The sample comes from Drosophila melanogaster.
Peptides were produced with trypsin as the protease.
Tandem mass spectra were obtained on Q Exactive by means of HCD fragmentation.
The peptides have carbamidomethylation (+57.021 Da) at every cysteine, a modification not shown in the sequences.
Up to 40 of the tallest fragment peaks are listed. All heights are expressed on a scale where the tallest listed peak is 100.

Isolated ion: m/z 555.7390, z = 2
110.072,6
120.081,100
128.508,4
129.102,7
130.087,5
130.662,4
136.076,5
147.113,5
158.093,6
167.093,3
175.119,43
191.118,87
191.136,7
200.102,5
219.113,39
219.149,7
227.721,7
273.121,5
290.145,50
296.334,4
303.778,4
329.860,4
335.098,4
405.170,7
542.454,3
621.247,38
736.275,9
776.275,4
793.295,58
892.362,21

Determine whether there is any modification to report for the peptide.
The answer is no.

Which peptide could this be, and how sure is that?
- AFVGDSEDDR, 0.99

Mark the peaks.
175.119 y1
290.145 y2
405.170 y3
621.247 y5
736.275 y6
793.295 y7
892.362 y8
219.113 b2
158.093 y1-NH3
273.121 y2-NH3
776.275 y7-NH3
191.118 a2
120.081 immonium F

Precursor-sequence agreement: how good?
Against the calculated m/z of 555.7385, the error is +0.8 ppm.

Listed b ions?
b2.